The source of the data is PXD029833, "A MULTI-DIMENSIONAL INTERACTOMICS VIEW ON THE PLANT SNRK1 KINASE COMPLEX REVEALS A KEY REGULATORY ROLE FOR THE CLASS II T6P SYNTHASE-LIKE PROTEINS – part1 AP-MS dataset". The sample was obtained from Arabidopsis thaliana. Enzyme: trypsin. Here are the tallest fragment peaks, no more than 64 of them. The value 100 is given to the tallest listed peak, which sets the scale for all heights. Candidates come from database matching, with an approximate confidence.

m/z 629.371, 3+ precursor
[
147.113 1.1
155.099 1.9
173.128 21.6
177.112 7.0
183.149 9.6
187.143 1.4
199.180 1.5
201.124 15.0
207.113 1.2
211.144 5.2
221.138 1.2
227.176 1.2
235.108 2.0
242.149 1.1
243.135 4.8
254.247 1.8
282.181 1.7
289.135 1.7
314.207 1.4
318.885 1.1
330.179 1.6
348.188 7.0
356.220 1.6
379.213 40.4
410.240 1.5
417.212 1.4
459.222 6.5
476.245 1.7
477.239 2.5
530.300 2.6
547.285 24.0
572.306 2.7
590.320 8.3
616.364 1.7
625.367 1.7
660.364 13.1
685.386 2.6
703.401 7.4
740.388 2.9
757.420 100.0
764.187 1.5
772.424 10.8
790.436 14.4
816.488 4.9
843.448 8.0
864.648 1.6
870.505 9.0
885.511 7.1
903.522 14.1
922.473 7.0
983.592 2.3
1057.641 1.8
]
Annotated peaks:
- 147.113: y1
- 348.188: y3
- 476.245: y4
- 547.285: y5
- 660.364: y6
- 757.420: y7
- 379.213: y7(2+)
- 870.505: y8
- 983.592: y9
- 201.124: b2
- 314.207: b3
- 790.436: b7
- 903.522: b8
- 330.179: y3-18
- 459.222: y4-17
- 740.388: y7-17
- 530.300: b5-18
- 772.424: b7-18
- 885.511: b8-18
- 173.128: a2
- 183.149: internal IP-28
- 199.180: internal LL-28
- 207.113: internal SF-28
- 211.144: internal IP
- 227.176: internal LL
- 235.108: internal SF
- 243.135: internal IE
- 282.181: internal PIA
- 356.220: internal IEI
- 410.240: internal PIAQ
Call: SLLSFIEILIPIAQNSK
How sure: high, 99%
Modified residues: none; Chemical formula: C88H148N20O25; Calculated monoisotopic mass: 1885.0925 Da; Explained intensity: 82%; Neutral mass: 1885.091 Da; Order not fixed by the main ion series: S1-L2, S4-E7, N15-S16